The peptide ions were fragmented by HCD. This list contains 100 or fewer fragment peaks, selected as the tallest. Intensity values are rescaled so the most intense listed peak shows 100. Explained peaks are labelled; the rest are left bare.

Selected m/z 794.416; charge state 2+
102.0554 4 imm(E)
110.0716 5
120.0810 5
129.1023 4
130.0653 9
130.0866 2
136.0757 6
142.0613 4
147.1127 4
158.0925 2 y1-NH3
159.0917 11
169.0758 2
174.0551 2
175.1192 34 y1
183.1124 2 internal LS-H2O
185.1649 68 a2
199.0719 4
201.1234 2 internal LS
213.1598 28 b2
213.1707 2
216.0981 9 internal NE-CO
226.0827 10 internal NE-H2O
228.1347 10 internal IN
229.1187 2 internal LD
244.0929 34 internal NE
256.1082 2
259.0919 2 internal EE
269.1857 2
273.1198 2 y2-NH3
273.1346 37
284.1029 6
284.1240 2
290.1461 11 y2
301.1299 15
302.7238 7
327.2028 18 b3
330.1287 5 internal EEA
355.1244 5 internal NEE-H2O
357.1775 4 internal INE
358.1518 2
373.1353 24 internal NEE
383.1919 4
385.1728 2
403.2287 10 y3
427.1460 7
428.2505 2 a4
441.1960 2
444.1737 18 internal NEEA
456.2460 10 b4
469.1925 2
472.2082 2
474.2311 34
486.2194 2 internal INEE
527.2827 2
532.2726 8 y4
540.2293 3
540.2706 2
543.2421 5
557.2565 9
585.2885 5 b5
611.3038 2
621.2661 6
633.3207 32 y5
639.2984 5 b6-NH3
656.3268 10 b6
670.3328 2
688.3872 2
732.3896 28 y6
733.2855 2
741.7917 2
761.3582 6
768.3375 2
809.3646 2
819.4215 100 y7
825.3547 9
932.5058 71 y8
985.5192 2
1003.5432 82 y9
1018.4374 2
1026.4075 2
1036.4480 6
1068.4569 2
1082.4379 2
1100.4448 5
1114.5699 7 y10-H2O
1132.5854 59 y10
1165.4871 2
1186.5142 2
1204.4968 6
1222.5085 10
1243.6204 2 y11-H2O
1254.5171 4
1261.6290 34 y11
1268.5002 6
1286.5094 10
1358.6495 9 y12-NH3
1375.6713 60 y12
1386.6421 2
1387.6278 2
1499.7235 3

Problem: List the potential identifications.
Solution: VINEEALSVTELDR (0.99)

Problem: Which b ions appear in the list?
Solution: b2, b3, b4, b5 and b6.

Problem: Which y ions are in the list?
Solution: y1, y2, y3, y4, y5, y6, y7, y8, y9, y10, y11 and y12.

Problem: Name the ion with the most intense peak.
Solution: At m/z 819.4215 the ion is y7, which denotes the last 7 residues (SVTELDR), charge 1+.